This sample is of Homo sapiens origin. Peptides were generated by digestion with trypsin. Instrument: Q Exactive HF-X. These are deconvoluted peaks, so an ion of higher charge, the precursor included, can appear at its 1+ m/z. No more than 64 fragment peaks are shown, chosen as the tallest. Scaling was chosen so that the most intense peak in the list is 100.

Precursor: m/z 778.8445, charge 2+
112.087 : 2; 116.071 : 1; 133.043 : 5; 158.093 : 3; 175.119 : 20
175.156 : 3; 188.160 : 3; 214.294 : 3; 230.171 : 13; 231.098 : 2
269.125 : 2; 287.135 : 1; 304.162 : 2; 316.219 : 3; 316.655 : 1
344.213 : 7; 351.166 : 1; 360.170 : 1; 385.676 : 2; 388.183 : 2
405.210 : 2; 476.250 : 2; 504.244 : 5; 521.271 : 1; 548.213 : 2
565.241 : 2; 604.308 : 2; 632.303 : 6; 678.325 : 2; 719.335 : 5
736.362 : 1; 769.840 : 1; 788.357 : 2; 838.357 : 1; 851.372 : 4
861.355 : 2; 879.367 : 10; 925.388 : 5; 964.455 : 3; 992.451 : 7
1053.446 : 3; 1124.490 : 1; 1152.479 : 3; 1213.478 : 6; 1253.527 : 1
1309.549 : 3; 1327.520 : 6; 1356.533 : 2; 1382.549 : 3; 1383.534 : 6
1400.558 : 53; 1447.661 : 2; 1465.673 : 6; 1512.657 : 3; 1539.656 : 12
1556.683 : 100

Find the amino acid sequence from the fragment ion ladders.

The precursor's neutral mass is 1555.674 Da, given m/z 778.8445 and charge 2+.

y series from the C-terminal end, starting value H2O + H+ (19.018):
y1 175.119: +156.101 = R
y2 304.162: +129.043 = E
y3 405.210: +101.048 = T
y4 565.241: +160.031 = C(+57.02)
y5 678.325: +113.084 = L/I
y6 838.357: +160.032 = C(+57.02)
y7 925.388: +87.031 = S
y8 1053.446: +128.058 = Q
y9 1213.478: +160.032 = C(+57.02)
From: last y ion; to: whole peptide (MH+); difference: 343.20 = N with the terminal +229.16

Stepping through the b ions from the N-terminus, beginning from a proton (1.007):
b1 344.213: +343.206 = N with the terminal +229.16
b2 504.244: +160.031 = C(+57.02)
b3 632.303: +128.059 = Q
b4 719.335: +87.032 = S
b5 879.367: +160.032 = C(+57.02)
b6 992.451: +113.084 = L/I
b7 1152.479: +160.028 = C(+57.02)
b8 1253.527: +101.048 = T
(MH+ - H2O) less the final b ion: 285.14 = a mass that would fit E + R, or V + W

Match = (tmt)-NC(cam)QSC(cam)LC(cam)TER, mass (calc.) = 1555.674 Da. The ladders do not distinguish L from I.

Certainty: 99%
Peaks accounted for:
- R-NH3 immonium, 112.087
- C(cam) immonium, 133.043
- y1-NH3, 158.093
- y1, 175.119
- whole tag, 230.171
- y2-NH3, 287.135
- y2, 304.162
- a1, 316.219
- b1, 344.213
- y3-NH3, 388.183
- y3, 405.210
- a2, 476.250
- b2, 504.244
- y4-NH3, 548.213
- y4, 565.241
- a3, 604.308
- b3, 632.303
- y5, 678.325
- b4, 719.335
- precursor-H2O^2, 769.840
- y6, 838.357
- a5, 851.372
- b5-H2O, 861.355
- b5, 879.367
- y7, 925.388
- a6, 964.455
- b6, 992.451
- y8, 1053.446
- a7, 1124.490
- b7, 1152.479
- y9, 1213.478
- b8, 1253.527
- precursor, 1556.683